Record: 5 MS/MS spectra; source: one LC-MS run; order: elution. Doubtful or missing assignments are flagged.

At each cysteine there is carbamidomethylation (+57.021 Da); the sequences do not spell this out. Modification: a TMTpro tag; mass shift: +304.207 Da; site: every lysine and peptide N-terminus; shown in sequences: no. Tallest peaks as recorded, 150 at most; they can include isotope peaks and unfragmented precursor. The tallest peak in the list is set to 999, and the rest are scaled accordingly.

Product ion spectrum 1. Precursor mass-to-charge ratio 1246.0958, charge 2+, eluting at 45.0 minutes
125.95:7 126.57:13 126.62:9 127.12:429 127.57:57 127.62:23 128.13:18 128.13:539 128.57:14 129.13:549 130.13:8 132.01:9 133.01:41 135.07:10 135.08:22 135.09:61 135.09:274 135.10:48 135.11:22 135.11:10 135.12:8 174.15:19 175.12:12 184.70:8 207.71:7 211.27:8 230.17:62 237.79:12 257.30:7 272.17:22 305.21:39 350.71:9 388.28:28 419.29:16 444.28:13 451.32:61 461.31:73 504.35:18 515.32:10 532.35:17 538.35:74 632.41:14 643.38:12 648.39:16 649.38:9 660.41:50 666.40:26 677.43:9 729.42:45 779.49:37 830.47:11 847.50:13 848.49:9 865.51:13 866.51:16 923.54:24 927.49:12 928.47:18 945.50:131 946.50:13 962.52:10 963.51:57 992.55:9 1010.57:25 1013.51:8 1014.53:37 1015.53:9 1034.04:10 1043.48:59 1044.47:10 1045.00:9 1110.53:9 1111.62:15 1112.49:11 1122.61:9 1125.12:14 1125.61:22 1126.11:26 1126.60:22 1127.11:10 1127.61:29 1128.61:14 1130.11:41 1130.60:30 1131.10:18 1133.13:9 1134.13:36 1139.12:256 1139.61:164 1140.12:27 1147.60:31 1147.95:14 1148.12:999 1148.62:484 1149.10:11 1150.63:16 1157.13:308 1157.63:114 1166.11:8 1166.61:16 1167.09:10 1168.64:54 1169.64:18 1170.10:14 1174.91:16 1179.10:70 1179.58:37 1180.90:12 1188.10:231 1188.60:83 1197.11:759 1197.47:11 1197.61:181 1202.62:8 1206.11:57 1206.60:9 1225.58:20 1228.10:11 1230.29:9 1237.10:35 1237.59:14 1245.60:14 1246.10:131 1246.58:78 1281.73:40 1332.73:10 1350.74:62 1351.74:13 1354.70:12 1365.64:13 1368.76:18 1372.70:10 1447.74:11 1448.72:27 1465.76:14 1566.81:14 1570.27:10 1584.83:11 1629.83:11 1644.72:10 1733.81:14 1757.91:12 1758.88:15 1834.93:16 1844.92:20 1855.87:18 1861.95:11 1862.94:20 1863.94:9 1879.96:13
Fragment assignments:
y1+ +K	451.32
y2+ +S	538.35
y3+ +Q	666.40
y4+ +L	779.49
y5+ +S	866.51
y6+ +G	923.54
y7+ +S	1010.57
y8+ +T	1111.62
y9+ +G	1168.64
y10+ +L	1281.73
y11+ +S(ph)	1448.72
b1+ +R	461.31
b2+ +A	532.35
b3+ +Q	660.41
b6+ +S(ph)TD	1043.48
y3-H2O+	648.39
y3-NH3+	649.38
y7-H2O+	992.55
y9-H2O+	1150.63
y11-H3PO4+	1350.74
y12-H3PO4+	1465.76
y13-H3PO4+	1566.81
y14-H3PO4+	1733.81
b2-NH3+	515.32
b3-NH3+	643.38
b4-H3PO4+	729.42
b5-H3PO4+	830.47
b6-H3PO4+	945.50
b7-H3PO4+	1112.49
b8-H3PO4+	1225.58
b15-H3PO4+	1855.87
a2+	504.35
a3+	632.41
prec-H3PO4++	1197.11
prec-H2O++	1237.10
prec++	1246.10
tag ion	305.21
tag reporter	127.12
tag reporter	128.13
tag reporter	128.13
tag reporter	129.13
tag reporter	130.13
b6-H3PO4+ isotope	946.50
y9+ isotope	1169.64
prec-H3PO4++ isotope	1197.61
prec-H2O++ isotope	1237.59
y11-H3PO4+ isotope	1351.74
Suggested sequence: RAQS(ph)TDS(ph)LGTSGSLQSK
Match probability: 0.98
Lower-ranked matches: nothing close
Modified residues: phosphorylation on S4 and phosphorylation on S7 | Calculated mass: 2490.2014 Da | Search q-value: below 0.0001

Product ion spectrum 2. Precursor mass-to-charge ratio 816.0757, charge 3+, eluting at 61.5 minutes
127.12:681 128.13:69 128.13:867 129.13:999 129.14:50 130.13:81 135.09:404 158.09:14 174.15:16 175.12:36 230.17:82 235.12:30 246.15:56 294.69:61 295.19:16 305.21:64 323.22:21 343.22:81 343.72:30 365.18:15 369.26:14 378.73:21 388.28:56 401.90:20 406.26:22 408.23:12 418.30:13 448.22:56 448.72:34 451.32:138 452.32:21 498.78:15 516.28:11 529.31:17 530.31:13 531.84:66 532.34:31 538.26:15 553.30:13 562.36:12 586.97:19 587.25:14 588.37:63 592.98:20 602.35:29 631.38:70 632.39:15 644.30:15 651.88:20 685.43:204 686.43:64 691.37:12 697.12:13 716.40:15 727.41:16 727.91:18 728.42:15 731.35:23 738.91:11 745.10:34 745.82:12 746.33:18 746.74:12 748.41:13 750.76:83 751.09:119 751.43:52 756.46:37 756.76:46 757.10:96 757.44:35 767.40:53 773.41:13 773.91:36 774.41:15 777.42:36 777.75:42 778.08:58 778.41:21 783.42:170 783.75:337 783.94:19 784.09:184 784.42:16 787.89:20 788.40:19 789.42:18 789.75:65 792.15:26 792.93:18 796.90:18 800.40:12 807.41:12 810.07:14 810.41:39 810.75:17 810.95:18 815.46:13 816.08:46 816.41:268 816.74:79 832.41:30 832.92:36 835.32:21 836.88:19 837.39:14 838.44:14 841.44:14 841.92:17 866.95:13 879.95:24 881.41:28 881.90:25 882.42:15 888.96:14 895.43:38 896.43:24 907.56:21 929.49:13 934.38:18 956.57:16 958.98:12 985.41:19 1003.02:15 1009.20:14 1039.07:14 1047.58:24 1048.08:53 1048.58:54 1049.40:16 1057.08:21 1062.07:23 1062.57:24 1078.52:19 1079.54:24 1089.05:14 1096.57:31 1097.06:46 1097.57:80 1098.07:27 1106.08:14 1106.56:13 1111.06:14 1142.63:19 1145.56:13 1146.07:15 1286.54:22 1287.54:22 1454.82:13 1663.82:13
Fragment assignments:
y1+ +K	451.32
y2+ +H	588.37
y2++	294.69
y3+ +P	685.43
y3++	343.22
y4+ +A	756.46
y4++	378.73
y6+ +SL	956.57
y8+ +GE	1142.63
y11++ +PTL	727.41
b1+ +T	406.26
b2+ +R	562.36
b3++ +S(ph)	365.18
b10++	745.82
b13++ +SLA	881.41
b3-H3PO4+	631.38
b5-H3PO4+	895.43
b5-H3PO4++	448.22
b7-H2O++	587.25
b12-H3PO4++	796.90
b12-H2O++	836.88
b13-H3PO4+	1663.82
b13-H3PO4++	832.41
prec-H3PO4+++	783.42
prec-H2O+++	810.07
prec+++	816.08
tag ion	305.21
tag reporter	127.12
tag reporter	128.13
tag reporter	128.13
tag reporter	129.13
tag reporter	129.14
tag reporter	130.13
y2++ isotope	295.19
y3++ isotope	343.72
b5-H3PO4++ isotope	448.72
y1+ isotope	452.32
b3-H3PO4+ isotope	632.39
y3+ isotope	686.43
y11++ isotope	727.91
y11++ 2nd isotope	728.42
prec-H3PO4+++ isotope	783.75
prec-H3PO4+++ 2nd isotope	784.09
prec-H3PO4+++ 3rd isotope	784.42
prec-H2O+++ isotope	810.41
prec-H2O+++ 2nd isotope	810.75
b13-H3PO4++ isotope	832.92
b12-H2O++ isotope	837.39
b13++ isotope	881.90
b5-H3PO4+ isotope	896.43
Suggested sequence: TRS(ph)PS(ph)PTLGESLAPHK
Match probability: 0.98
Lower-ranked matches: nothing close
Modified residues: phosphorylation on S3 and phosphorylation on S5 | Calculated mass: 2445.2315 Da

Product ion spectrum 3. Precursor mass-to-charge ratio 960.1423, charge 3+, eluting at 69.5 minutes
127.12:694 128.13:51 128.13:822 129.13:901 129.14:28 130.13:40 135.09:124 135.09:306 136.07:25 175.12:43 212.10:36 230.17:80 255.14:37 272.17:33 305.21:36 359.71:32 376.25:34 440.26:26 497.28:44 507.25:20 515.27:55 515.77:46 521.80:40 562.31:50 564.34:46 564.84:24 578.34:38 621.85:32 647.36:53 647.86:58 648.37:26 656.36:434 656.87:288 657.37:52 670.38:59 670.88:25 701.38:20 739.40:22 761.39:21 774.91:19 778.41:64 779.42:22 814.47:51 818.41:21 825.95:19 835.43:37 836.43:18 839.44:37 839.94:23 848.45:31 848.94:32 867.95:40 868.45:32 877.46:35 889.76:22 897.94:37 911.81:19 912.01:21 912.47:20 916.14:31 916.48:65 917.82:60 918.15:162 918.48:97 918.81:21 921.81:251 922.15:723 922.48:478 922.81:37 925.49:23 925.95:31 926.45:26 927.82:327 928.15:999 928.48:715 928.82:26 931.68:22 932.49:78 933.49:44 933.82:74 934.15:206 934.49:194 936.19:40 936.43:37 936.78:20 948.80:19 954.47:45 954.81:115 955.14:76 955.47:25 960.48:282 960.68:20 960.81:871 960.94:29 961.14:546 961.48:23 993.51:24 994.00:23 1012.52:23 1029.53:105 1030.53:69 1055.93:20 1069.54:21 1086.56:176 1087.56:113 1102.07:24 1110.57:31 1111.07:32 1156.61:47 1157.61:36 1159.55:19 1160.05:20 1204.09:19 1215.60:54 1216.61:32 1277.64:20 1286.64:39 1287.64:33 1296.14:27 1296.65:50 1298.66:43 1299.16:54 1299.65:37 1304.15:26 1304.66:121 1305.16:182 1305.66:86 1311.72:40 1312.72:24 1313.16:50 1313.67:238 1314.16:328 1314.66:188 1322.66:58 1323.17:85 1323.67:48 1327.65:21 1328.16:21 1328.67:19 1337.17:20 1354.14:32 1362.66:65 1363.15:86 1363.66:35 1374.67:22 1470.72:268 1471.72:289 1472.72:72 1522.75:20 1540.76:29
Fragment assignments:
y1+ +R	175.12
y2+ +P	272.17
y4+ +QP	497.28
y14+	1374.67
y15+ +P	1471.72
b1+ +A	376.25
b24++	1304.15
y2-NH3+	255.14
prec-NH3+++	954.47
tag ion	305.21
tag reporter	127.12
tag reporter	128.13
tag reporter	128.13
tag reporter	129.13
tag reporter	129.14
tag reporter	130.13
prec-NH3+++ isotope	954.81
prec-NH3+++ 2nd isotope	955.14
prec-NH3+++ 3rd isotope	955.47
y15+ isotope	1472.72
Suggested sequence: ARAPSTAAS(ph)LPPAPGDPGAPQSQPPR
Match probability: 0.20
Lower-ranked matches: ARAPS(ph)TAASLPPAPGDPGAPQSQPPR (0.15); ARAPST(ph)AASLPPAPGDPGAPQSQPPR (0.10); something unlisted (0.55)
Too few site-determining ions to place the modification firmly.

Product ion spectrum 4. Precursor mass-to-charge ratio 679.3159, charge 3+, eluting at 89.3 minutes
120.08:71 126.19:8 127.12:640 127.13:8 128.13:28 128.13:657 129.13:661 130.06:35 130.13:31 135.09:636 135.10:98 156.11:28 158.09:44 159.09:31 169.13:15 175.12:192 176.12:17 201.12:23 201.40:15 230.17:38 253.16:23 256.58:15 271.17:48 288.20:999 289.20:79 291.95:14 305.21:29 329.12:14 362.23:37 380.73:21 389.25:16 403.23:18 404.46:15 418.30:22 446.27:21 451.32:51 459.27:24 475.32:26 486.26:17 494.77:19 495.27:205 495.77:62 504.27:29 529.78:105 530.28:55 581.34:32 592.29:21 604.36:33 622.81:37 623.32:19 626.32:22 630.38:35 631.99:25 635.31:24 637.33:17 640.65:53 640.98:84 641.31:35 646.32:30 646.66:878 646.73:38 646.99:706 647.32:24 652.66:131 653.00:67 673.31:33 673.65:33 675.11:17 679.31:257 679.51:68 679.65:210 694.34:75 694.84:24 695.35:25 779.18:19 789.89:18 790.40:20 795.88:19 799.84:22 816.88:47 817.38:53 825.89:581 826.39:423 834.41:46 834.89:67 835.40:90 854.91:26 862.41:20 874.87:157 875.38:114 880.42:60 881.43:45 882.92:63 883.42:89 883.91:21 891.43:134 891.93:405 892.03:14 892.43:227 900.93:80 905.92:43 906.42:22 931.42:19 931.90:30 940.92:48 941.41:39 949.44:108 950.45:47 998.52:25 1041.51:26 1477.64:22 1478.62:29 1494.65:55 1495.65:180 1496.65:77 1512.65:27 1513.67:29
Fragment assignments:
y1+ +R	175.12
y2+ +L	288.20
y3+ +D	403.23
y5+ +SF	637.33
y6+ +G	694.34
y7+ +W	880.42
b1+ +G	362.23
b2+ +L	475.32
b3+ +E	604.36
b4++ +R	380.73
b6++ +ND	495.27
b12++	874.87
b13++ +L	931.42
y1-NH3+	158.09
y2-NH3+	271.17
y7-H2O+	862.41
y8-H3PO4+	949.44
b6-H2O++	486.26
b7-H3PO4++	529.78
b8-H3PO4++	622.81
b12-H3PO4++	825.89
prec-H3PO4+++	646.66
prec-H2O+++	673.31
imm F	120.08
imm W	159.09
tag ion	305.21
tag reporter	127.12
tag reporter	127.13
tag reporter	128.13
tag reporter	128.13
tag reporter	129.13
tag reporter	130.13
y1+ isotope	176.12
y2+ isotope	289.20
b6++ isotope	495.77
b7-H3PO4++ isotope	530.28
b8-H3PO4++ isotope	623.32
prec-H3PO4+++ isotope	646.99
prec-H3PO4+++ 2nd isotope	647.32
prec-H2O+++ isotope	673.65
y6+ isotope	695.35
b12-H3PO4++ isotope	826.39
b12++ isotope	875.38
y7+ isotope	881.43
y8-H3PO4+ isotope	950.45
Suggested sequence: GLERNDS(ph)WGSFDLR
Match probability: 0.99
Lower-ranked matches: nothing close
Modified residues: phosphorylation on S7 | Calculated mass: 2034.9485 Da | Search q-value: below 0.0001

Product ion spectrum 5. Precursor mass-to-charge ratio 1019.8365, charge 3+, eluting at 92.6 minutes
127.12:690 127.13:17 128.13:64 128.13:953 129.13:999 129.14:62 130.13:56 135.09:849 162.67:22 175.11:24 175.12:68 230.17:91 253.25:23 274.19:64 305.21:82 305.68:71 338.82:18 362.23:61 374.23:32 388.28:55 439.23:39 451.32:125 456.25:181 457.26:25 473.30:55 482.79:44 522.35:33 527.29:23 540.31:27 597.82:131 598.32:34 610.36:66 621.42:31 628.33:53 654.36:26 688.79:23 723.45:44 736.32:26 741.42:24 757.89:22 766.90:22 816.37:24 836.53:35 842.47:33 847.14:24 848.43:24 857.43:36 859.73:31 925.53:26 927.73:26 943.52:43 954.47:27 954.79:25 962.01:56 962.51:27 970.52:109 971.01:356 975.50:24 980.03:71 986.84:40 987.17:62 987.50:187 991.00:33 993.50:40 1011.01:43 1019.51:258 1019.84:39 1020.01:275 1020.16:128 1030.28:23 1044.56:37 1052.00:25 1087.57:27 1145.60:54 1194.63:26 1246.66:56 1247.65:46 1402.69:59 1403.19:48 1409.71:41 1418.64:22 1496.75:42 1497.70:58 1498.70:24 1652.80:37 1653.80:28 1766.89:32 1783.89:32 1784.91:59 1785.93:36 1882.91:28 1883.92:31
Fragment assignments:
y1+ +R	175.12
y4+ +PPS	456.25
y5+ +A	527.29
y6+ +T	628.33
y7+ +I	741.42
y8+ +T	842.47
y9+ +T	943.52
y10+ +T	1044.56
y11+ +T	1145.60
y12+ +T	1246.66
y13+ +Y	1409.71
y14+ +S	1496.75
b2+ +PA	473.30
b3+ +H	610.36
b3++	305.68
b4+ +L	723.45
b4++	362.23
b5+ +L	836.53
b6++ +Q	482.79
b7++ +D	540.31
b8+ +D	1194.63
b8++	597.82
b9++ +I	654.36
y4-NH3+	439.23
y16-H3PO4+	1652.80
b12-NH3++	816.37
b13-H3PO4++	857.43
tag ion	305.21
tag reporter	127.12
tag reporter	127.13
tag reporter	128.13
tag reporter	128.13
tag reporter	129.13
tag reporter	129.14
tag reporter	130.13
y4+ isotope	457.26
b8++ isotope	598.32
y12+ isotope	1247.65
y16-H3PO4+ isotope	1653.80
Suggested sequence: PAHLLQDDISS(ph)SYTTTTTITAPPSR
Match probability: 0.55
Lower-ranked matches: PAHLLQDDIS(ph)SSYTTTTTITAPPSR (0.35); PAHLLQDDISSS(ph)YTTTTTITAPPSR (0.10)
Too few site-determining ions to place the modification firmly.

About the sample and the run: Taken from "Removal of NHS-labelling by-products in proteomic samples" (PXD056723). Organisms in this study: Homo sapiens and Bos taurus. For digestion, trypsin was used. The fragmentation method was HCD, and the measurements were made on Orbitrap Ascend.